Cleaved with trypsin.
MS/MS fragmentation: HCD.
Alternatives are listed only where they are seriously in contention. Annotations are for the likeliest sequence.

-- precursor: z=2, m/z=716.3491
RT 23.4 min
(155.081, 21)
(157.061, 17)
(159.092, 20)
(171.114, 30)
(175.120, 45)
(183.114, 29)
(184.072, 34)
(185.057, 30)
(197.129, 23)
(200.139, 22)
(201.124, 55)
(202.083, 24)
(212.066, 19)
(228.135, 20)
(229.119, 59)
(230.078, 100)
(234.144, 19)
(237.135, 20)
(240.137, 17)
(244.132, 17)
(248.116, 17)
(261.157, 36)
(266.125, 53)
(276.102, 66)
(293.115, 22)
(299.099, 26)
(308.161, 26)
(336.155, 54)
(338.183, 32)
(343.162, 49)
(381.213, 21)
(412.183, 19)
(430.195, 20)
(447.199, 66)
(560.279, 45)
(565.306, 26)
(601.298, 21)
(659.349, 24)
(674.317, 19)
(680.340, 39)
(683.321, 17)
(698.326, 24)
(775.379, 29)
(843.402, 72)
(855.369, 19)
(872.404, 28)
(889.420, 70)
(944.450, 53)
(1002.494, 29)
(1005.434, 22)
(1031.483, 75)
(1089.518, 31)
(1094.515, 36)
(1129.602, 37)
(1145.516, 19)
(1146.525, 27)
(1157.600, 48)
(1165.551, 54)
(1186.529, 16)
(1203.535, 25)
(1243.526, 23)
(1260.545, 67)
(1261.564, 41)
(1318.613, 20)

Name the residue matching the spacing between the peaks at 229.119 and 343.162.
A difference of 114.043 is observed; it matches asparagine (N), residue mass 114.043.

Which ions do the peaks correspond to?
m/z 447.199: y3 +HQY
m/z 560.279: y4 +I
m/z 674.317: y5 +N
m/z 775.379: y6 +T
m/z 889.420: y7 +N
m/z 1002.494: y8 +L
m/z 1089.518: y9 +S
m/z 1318.613: y11 +DN
m/z 229.119: b2 +ID
m/z 343.162: b3 +N
m/z 430.195: b4 +S
m/z 872.404: b8
m/z 293.115: y2-NH3
m/z 1186.529: y10-NH3
m/z 412.183: b4-H2O
m/z 855.369: b8-NH3
m/z 201.124: a2

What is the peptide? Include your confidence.
IDNSLNTNIHQY
Chance of being right: 99%

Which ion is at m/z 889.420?
The annotation at m/z 889.420 is y7, which stands for the last 7 residues (NTNIHQY), charge 1+.

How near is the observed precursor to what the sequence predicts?
Referenced to the computed m/z of 716.3468, the error is +3.2 ppm.

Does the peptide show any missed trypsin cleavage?
None were missed.